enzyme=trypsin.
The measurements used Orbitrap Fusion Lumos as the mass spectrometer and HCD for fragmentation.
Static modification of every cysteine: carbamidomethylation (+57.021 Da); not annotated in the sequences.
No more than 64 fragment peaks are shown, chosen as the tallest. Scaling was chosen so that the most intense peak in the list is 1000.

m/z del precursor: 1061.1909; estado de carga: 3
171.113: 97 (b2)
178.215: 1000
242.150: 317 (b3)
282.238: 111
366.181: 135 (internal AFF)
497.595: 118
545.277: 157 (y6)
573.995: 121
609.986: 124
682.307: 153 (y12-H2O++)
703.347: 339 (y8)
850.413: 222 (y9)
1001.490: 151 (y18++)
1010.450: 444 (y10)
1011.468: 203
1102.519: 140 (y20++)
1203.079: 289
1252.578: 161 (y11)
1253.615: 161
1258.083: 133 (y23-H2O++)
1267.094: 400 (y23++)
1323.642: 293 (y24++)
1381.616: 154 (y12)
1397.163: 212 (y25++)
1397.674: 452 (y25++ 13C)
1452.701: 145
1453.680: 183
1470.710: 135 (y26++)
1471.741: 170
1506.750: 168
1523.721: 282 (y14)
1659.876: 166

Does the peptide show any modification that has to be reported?
Yes. What should be reported: a diglycine remnant of ubiquitin on K19.

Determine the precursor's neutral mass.
3180.551 Da; that is (m/z − 1.00728) times 3.

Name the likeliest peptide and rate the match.
AVAFFLESIAMHDIIAAEK[GG]CFGTGAAGNR
Confidence: very high, 99%
Alternative assignments: none in contention

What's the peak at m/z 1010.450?
What appears at m/z 1010.450 is y10, namely the last 10 residues (CFGTGAAGNR), charge 1+.

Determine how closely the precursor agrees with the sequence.
The computed m/z is 1061.1901; the error is therefore +0.8 ppm.